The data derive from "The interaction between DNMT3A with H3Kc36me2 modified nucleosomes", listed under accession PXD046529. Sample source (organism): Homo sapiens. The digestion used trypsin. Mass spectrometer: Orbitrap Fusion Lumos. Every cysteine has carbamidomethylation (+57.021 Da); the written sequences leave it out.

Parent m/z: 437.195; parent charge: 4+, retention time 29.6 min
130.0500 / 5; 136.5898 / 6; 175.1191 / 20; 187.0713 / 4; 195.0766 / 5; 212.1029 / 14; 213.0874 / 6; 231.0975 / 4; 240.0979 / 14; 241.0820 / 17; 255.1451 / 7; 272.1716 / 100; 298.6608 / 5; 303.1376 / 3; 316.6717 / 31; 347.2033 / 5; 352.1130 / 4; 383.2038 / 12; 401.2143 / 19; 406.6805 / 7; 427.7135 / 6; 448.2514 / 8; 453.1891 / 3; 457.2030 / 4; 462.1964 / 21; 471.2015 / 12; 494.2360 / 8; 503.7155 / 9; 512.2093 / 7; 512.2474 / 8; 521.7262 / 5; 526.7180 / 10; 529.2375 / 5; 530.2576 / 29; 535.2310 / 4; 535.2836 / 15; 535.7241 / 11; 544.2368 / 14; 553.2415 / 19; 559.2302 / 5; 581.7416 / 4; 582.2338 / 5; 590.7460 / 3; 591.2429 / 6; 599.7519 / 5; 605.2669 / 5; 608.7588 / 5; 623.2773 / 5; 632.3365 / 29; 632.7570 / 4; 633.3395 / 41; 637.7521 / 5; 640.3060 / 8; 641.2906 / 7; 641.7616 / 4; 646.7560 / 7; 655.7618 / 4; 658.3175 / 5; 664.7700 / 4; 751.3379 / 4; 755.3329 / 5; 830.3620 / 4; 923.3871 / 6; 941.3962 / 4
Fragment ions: 175.1191 = y1; 272.1716 = y2; 136.5898 = y2++; 401.2143 = y3; 530.2576 = y4; 658.3175 = b5; 830.3620 = b7; 608.7588 = b10++; 255.1451 = y2-NH3; 383.2038 = y3-H2O; 512.2474 = y4-H2O; 241.0820 = b2-H2O; 512.2093 = b4-H2O; 640.3060 = b5-H2O; 641.2906 = b5-NH3; 755.3329 = b6-H2O; 406.6805 = b7-H2O++; 941.3962 = b8-H2O; 471.2015 = b8-H2O++; 535.7241 = b9-H2O++; 599.7519 = b10-H2O++; 664.7700 = b11-NH3++; 231.0975 = a2; 187.0713 = int. GE
Potential peptides:
- EEDRKDGEEQEEPR (prob. 0.90)
Modified residues: none | Elemental formula: C68H108N22O32 | Explained intensity: 46% | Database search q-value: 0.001 | Precursor neutral mass: 1744.751 Da